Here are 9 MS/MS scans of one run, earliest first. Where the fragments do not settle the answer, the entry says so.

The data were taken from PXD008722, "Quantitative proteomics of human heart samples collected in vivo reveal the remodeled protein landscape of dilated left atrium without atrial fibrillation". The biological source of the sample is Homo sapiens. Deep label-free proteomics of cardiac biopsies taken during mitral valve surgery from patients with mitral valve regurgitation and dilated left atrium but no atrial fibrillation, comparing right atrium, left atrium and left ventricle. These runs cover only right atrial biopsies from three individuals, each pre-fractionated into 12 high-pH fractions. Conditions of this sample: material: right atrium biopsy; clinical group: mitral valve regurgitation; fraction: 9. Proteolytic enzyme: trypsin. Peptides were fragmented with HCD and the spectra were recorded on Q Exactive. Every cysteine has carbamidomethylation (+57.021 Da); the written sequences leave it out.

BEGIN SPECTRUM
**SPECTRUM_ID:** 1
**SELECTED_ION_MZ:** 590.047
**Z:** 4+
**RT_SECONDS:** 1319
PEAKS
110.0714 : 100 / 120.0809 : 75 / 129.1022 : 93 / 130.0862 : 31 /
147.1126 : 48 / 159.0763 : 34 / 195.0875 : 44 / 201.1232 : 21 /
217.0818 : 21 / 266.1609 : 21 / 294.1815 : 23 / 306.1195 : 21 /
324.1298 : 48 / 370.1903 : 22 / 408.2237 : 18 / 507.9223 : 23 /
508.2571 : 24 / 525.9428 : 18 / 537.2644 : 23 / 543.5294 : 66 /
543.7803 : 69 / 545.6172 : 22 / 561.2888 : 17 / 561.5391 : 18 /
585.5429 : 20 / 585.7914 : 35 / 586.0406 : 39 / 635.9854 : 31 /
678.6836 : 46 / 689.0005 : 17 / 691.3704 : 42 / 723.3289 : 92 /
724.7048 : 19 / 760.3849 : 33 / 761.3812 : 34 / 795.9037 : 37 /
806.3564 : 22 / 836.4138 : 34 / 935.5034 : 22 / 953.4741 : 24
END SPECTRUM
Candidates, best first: none found

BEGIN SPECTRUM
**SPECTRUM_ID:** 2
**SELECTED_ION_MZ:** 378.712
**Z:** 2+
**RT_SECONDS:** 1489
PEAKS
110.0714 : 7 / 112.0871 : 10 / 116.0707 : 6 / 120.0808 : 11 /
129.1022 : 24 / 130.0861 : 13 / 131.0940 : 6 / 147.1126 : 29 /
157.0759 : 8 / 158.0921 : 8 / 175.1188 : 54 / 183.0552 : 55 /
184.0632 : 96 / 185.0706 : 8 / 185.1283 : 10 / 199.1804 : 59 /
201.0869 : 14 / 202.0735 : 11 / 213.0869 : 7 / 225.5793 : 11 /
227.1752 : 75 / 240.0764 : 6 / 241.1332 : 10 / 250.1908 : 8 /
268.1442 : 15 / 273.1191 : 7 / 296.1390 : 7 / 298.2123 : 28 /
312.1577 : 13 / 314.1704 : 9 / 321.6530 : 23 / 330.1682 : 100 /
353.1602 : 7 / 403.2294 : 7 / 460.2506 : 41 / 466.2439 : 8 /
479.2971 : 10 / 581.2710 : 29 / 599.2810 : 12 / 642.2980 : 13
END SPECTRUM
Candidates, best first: unassigned

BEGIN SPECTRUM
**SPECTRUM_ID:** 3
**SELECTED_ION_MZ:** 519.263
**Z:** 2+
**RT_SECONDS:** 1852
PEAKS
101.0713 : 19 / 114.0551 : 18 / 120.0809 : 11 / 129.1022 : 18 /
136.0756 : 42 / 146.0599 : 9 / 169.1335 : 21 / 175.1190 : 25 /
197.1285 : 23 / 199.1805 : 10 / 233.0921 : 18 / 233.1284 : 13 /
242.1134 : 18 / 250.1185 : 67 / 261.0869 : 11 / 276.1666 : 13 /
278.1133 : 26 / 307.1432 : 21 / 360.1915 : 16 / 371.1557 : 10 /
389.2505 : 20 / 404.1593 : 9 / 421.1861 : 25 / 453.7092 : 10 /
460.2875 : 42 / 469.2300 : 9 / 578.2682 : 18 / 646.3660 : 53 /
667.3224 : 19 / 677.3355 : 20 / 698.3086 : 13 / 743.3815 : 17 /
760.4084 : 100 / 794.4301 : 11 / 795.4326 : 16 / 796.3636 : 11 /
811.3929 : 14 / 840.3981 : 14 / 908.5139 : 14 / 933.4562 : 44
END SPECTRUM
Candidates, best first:
- NYNWAITR (99%)
Chemical formula: C47H68N14O13 | Monoisotopic mass: 1036.5090 Da | From protein: Small ribosomal subunit protein mS26 (MRPS26, Q9BYN8) | Stretches of unproven order: N1-Y2
Assignments:
- Y immonium, 136.0756
- y1+, 175.1190
- a2+, 250.1185
- b2-NH3+, 261.0869
- y2+, 276.1666
- b2+, 278.1133
- y3+, 389.2505
- y4+, 460.2875
- y5+, 646.3660
- y6-NH3+, 743.3815
- y6+, 760.4084

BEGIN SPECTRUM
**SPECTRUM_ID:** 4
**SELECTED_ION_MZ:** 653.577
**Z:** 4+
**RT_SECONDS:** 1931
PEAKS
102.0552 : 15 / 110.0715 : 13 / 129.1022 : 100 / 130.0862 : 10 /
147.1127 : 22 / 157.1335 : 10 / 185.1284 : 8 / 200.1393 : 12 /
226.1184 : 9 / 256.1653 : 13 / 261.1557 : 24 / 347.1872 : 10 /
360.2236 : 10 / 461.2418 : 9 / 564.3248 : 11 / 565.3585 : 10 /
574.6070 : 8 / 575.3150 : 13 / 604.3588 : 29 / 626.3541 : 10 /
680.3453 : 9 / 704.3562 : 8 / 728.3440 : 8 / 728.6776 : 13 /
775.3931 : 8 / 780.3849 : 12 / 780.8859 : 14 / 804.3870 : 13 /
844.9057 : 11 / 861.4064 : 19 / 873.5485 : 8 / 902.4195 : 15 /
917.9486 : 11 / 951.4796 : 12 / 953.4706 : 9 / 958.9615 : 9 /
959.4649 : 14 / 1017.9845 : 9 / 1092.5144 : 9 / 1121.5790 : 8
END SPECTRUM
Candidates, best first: not identified

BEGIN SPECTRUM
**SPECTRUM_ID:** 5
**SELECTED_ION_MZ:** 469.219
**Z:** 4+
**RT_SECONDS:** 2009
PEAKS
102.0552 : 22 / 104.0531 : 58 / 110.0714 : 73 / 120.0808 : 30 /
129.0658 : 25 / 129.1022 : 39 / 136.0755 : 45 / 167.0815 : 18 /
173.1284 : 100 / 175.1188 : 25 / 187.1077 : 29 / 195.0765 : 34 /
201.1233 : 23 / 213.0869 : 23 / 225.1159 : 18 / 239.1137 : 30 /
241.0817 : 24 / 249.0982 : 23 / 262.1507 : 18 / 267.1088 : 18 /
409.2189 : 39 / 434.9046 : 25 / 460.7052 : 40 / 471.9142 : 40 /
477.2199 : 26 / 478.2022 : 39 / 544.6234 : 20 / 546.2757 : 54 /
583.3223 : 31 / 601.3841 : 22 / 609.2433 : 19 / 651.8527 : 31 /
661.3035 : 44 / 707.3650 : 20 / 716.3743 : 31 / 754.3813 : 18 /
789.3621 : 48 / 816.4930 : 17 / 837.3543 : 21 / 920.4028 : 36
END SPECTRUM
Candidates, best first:
- QQTHMLDVMQDHFSR picked at isotope +1 (90%)
Chemical formula: C78H121N25O25S2 | Monoisotopic mass: 1871.8407 Da | Stretches of unproven order: Q1-V8
Assignments:
- M immonium, 104.0531
- H immonium, 110.0714
- F immonium, 120.0808
- y1+, 175.1188
- b2-H2O+, 239.1137
- y2+, 262.1507
- y3+, 409.2189
- y7++, 460.7052
- b4-NH3+, 478.2022
- y4+, 546.2757
- b5-NH3+, 609.2433
- y5+, 661.3035
- y6+, 789.3621
- b7-NH3+, 837.3543
- y7+, 920.4028

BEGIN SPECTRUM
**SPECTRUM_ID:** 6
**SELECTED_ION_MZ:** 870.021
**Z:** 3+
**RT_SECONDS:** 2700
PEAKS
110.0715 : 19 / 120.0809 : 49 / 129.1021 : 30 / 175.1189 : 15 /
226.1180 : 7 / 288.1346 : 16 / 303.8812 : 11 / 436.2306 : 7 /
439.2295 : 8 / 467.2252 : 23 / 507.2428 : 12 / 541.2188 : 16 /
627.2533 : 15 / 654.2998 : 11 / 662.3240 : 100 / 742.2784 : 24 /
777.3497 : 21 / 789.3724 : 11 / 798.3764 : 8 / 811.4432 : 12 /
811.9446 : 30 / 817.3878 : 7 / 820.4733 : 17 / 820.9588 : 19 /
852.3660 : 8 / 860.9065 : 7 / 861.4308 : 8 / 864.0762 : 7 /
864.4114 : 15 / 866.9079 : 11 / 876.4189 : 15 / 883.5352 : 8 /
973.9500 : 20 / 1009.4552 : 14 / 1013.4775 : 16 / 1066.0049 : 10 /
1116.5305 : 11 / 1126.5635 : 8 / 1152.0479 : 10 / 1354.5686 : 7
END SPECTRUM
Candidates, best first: no peptide assigned

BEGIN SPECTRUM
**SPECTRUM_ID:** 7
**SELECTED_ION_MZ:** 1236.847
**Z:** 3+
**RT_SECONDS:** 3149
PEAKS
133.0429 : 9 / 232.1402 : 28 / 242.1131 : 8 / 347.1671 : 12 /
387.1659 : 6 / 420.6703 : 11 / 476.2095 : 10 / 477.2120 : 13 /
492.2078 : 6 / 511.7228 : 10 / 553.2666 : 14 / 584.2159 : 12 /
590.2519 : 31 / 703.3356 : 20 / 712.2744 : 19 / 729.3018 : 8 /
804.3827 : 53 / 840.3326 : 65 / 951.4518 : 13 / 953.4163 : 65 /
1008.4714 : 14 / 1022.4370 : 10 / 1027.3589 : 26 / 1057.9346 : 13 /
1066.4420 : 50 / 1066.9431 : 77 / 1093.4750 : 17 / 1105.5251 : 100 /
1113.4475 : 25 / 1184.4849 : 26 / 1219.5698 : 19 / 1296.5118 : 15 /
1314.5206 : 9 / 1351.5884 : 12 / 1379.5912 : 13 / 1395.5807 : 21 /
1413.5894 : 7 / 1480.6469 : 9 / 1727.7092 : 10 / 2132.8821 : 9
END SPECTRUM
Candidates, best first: not identified

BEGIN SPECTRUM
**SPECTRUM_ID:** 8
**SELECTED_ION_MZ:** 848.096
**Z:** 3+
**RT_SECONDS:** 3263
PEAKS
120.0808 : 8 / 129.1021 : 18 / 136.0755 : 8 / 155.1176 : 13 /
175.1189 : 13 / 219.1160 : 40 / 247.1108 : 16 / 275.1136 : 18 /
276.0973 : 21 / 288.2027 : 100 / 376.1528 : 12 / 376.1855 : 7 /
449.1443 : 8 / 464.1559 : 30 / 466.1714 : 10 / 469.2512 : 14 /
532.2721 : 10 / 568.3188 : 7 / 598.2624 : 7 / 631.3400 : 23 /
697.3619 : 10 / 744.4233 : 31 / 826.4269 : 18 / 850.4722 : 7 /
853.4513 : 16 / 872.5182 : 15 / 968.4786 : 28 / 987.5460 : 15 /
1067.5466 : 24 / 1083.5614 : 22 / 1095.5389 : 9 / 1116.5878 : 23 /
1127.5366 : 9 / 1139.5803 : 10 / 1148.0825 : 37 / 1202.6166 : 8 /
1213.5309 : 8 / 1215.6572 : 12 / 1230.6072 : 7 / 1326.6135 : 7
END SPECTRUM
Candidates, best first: no confident match

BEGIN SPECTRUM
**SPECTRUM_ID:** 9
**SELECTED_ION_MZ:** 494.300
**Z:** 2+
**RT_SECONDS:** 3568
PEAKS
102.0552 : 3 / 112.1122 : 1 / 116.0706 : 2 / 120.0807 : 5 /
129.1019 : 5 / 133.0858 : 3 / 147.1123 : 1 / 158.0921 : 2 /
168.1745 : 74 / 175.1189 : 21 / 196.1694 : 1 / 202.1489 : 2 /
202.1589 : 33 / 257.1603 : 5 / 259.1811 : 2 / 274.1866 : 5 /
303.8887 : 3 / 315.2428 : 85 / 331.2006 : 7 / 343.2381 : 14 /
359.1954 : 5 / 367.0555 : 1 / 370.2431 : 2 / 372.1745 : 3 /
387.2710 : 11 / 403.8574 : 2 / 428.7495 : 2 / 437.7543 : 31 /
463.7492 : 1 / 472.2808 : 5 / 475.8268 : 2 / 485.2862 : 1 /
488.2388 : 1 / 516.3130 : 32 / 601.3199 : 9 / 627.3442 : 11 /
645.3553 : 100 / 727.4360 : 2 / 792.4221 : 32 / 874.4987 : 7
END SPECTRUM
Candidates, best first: no peptide assigned